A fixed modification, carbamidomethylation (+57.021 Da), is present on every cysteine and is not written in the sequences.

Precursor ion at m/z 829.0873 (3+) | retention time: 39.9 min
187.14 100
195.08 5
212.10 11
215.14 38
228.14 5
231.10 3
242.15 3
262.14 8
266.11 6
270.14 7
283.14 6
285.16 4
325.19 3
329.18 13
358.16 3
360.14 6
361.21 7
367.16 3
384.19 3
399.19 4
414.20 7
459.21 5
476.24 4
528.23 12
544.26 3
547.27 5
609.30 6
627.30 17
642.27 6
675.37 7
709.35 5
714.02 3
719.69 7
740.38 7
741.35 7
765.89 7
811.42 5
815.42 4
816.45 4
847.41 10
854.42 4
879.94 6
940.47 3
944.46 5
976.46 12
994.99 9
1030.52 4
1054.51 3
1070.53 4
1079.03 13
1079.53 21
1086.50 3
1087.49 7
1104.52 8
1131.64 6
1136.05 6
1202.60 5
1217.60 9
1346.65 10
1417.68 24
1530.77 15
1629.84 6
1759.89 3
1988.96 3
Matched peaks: 262.14 is y2, 361.21 is y3, 476.24 is y4, 547.27 is y5, 675.37 is y6, 847.41 is y8, 976.46 is y9, 1104.52 is y10, 1217.60 is y11, 609.30 is y11 2+, 1346.65 is y12, 1417.68 is y13, 709.35 is y13 2+, 1530.77 is y14, 765.89 is y14 2+, 1629.84 is y15, 815.42 is y15 2+, 879.94 is y16 2+, 944.46 is y17 2+, 1988.96 is y18, 994.99 is y18 2+, 1030.52 is y19 2+, 1079.03 is y20 2+, 719.69 is y20 3+, 1136.05 is y21 2+, 215.14 is b2, 329.18 is b3, 459.21 is y4-NH3, 1086.50 is y10-H2O, 1087.49 is y10-NH3, 544.26 is y10-NH3 2+, 1070.53 is y20-NH3 2+, 1054.51 is b20-NH3 2+, 187.14 is a2, 212.10 is internal-NP, 228.14 is internal-IN, 231.10 is internal-TE, 242.15 is internal-IQ, 270.14 is internal-PAT, 283.14 is internal-NPA, 325.19 is internal-INP, 358.16 is internal-EEV, 360.14 is internal-TEE, 384.19 is internal-NPAT, 399.19 is internal-PATE, 528.23 is internal-PATEE, 627.30 is internal-PATEEV, 1079.53 is y20 2+ iso1
Peptide call: TINPATEEVIAEIQEGDKADVDK - 0.99
Modified residues: none
Theoretical neutral mass: 2484.2231 Da
Intensity explained: 86%
Cleavages seen: 19 of 22
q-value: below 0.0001
Observed mass: 2484.240 Da
Stretches of unproven order: T1-I2, G16-D17, D22-K23

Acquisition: Digestion protease: trypsin. Instrument = Q Exactive HF.